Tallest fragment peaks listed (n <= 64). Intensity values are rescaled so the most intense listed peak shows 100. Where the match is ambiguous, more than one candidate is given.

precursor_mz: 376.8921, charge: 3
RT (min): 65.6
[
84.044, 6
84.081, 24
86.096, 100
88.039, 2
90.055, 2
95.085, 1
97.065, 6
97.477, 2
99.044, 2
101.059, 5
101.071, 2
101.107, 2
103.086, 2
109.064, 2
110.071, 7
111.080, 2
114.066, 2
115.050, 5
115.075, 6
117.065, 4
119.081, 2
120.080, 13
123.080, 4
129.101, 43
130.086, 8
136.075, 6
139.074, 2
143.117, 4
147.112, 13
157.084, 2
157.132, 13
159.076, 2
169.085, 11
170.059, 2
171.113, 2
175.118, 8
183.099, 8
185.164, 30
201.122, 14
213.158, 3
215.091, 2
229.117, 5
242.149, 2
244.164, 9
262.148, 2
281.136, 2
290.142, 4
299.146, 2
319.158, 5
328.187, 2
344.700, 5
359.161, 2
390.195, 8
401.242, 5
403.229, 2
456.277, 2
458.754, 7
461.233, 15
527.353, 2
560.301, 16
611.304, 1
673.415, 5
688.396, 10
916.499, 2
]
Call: VIDIKVAAGDK
ID confidence: confident
Molecular formula: C50H89N13O16
Calculated mass: 1127.6550 Da
Error: -0.5 ppm
Explained intensity: 67%
Neutral mass: 1127.654 Da
Assignments:
[
84.044, 6 [?]
84.081, 24 [immonium K-NH3]
86.096, 100 [immonium L/I]
88.039, 2 [immonium D]
90.055, 2 [?]
95.085, 1 [?]
97.065, 6 [?]
97.477, 2 [?]
99.044, 2 [?]
101.059, 5 [?]
101.071, 2 [?]
101.107, 2 [immonium K]
103.086, 2 [?]
109.064, 2 [?]
110.071, 7 [?]
111.080, 2 [?]
114.066, 2 [?]
115.050, 5 [?]
115.075, 6 [?]
117.065, 4 [?]
119.081, 2 [?]
120.080, 13 [?]
123.080, 4 [?]
129.101, 43 [y1-H2O]
130.086, 8 [y1-NH3]
136.075, 6 [?]
139.074, 2 [?]
143.117, 4 [int VA-CO]
147.112, 13 [y1]
157.084, 2 [?]
157.132, 13 [?]
159.076, 2 [?]
169.085, 11 [?]
170.059, 2 [?]
171.113, 2 [int VA]
175.118, 8 [?]
183.099, 8 [?]
185.164, 30 [a2]
201.122, 14 [int ID-CO]
213.158, 3 [b2]
215.091, 2 [?]
229.117, 5 [int ID]
242.149, 2 [int VAA]
244.164, 9 [?]
262.148, 2 [?]
281.136, 2 [?]
290.142, 4 [?]
299.146, 2 [?]
319.158, 5 [y3]
328.187, 2 [b3]
344.700, 5 [y7(2+)]
359.161, 2 [?]
390.195, 8 [y4]
401.242, 5 [y8(2+)]
403.229, 2 [?]
456.277, 2 [int DIKV]
458.754, 7 [y9(2+)]
461.233, 15 [y5]
527.353, 2 [?]
560.301, 16 [y6]
611.304, 1 [?]
673.415, 5 [?]
688.396, 10 [y7]
916.499, 2 [y9]
]

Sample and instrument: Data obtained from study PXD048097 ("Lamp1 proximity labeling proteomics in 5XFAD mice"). The biological source of the sample is Mus musculus. Proximity labeling proteomics was used to identify the proteome of plaque-associated axonal spheroids in Alzheimer's disease model mice. Brain sections from 5XFAD mice were labeled using Lamp1 as the bait and compared with a control labeling reaction. Proximity-labeled proteins enriched, separated by gel; gel slices reduced (DTT), alkylated (iodoacetamide), trypsin-digested in-gel, peptides extracted with 80% ACN/0.1% TFA; LC-MS/MS on Q Exactive. Proteolysis: trypsin. Precursors were fragmented using HCD; instrument: Q Exactive.